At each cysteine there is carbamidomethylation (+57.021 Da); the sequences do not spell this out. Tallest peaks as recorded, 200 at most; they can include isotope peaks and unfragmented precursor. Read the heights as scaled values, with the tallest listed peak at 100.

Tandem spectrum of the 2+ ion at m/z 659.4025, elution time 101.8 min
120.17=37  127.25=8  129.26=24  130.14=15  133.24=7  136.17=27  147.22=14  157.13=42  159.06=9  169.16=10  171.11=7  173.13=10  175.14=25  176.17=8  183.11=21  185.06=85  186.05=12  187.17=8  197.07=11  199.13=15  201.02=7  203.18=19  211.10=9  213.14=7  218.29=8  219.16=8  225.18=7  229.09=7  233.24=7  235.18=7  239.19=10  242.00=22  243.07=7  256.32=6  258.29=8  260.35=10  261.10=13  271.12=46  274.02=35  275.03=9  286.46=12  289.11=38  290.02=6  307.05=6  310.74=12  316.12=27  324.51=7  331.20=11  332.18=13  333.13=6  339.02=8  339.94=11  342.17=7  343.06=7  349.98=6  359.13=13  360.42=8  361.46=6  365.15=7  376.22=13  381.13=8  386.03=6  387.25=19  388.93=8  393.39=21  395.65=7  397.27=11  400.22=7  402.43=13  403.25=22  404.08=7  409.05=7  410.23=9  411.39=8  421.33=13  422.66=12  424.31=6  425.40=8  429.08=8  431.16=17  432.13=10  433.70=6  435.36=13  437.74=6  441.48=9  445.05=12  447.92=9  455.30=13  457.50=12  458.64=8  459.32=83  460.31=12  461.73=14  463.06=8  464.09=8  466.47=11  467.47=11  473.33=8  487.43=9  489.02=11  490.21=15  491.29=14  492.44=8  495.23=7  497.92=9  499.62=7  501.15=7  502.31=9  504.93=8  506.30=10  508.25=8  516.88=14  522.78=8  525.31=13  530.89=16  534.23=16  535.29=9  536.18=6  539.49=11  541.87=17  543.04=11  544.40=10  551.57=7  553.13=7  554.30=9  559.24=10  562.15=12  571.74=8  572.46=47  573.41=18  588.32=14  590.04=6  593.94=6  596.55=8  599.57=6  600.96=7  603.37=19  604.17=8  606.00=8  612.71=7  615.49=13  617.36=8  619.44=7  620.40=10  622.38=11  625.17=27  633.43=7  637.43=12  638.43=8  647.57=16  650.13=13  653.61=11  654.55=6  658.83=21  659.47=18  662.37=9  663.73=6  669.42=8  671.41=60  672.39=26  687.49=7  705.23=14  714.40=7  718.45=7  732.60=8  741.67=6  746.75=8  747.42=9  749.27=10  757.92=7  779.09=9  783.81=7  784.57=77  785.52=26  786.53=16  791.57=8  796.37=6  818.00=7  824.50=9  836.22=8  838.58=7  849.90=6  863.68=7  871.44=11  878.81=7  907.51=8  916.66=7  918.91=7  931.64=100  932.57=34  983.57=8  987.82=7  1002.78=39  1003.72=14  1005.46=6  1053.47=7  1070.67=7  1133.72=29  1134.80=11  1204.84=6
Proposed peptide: IAMAFLVLGLAAK [very high]
Theoretical neutral mass: 1316.7890 Da
Cleavages seen: 12 of 12
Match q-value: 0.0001
Protein match: 3-phosphoshikimate 1-carboxyvinyltransferase (aroA, B7KZL6)
Residues: 406-418
Species: Methylorubrum extorquens
Residues the ladder does not order: none
Peak labels:
ion	m/z
Imm-F	120.17
y1	147.22
a2	157.13
b2	185.06
y2	218.29
y3-H2O	271.12
y3	289.11
b3	316.12
b4	387.25
y4	402.43
y5	459.32
y5 13C	460.31
a5	506.30
b5	534.23
y6	572.46
y6 13C	573.41
y7	671.41
y7 13C	672.39
y8	784.57
y8 13C	785.52
b9	916.66
y9	931.64
y9 13C	932.57
y10	1002.78
y10 13C	1003.72
y11	1133.72
y11 13C	1134.80
y12	1204.84

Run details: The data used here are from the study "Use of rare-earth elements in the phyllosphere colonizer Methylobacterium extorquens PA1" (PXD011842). Sample species: Methylorubrum extorquens PA1. The sample: strain: PA1; material: bacterial cells. Proteins were subjected to digestion with trypsin. Data were collected with HCD fragmentation on Orbitrap Fusion. Low-resolution MS/MS; allow 0.5 m/z on fragment masses.